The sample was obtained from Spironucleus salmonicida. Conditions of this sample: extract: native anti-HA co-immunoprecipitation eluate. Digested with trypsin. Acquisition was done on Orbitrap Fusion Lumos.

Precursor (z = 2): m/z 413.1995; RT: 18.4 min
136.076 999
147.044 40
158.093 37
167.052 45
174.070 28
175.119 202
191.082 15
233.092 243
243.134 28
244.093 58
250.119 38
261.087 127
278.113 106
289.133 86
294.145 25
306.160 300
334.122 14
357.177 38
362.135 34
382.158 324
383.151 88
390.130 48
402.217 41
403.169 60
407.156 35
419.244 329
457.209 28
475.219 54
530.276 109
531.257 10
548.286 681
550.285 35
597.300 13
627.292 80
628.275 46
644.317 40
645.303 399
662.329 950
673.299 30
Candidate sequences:
1. MTSSFPR	moderate, 75%
2. other	very low, 25%
Observed mass: 824.384 Da
Identified fragments:
158.093	y1-NH3
175.119	y1
233.092	b2
402.217	y3-NH3
407.156	b4
419.244	y3